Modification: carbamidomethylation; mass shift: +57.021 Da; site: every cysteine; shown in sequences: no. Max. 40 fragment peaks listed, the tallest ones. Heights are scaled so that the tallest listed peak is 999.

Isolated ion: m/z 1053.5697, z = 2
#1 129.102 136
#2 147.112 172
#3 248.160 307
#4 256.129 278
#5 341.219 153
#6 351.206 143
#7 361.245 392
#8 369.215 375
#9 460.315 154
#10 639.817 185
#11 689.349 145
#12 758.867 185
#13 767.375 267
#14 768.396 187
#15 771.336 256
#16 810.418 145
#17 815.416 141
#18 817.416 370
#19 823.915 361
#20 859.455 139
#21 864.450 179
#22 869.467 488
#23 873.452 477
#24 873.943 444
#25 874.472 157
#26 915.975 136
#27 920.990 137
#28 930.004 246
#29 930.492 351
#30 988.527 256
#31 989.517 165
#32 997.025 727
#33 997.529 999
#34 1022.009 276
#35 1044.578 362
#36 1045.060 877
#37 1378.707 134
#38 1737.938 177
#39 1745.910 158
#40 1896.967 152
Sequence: IPGTPGAGGRLSPENNQVLTK
Match confidence: 90%
PTMs: none
Chemical formula: C90H152N28O30
Explained intensity: 68%
Bonds covered: 6 of 20
Neutral mass: 2105.125 Da
Peak annotations:
* 129.10 = y1-H2O
* 147.11 = y1
* 248.16 = y2
* 256.13 = int. PGT
* 341.22 = a4
* 351.21 = b4-H2O
* 361.25 = y3
* 369.22 = b4
* 460.32 = y4
* 815.42 = b17-NH3^2
* 823.92 = b17^2
* 864.45 = b18-H2O^2
* 869.47 = y17^2
* 873.45 = b18^2
* 920.99 = b19-H2O^2
* 930.00 = b19^2
* 988.53 = y20-NH3^2
* 997.03 = y20^2
* 997.53 = y20^2+i
* 1044.58 = parent-H2O^2
* 1045.06 = parent-NH3^2
* 1737.94 = y17
* 1745.91 = b18

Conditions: Frag. method: HCD. The peptides are synthetic standards.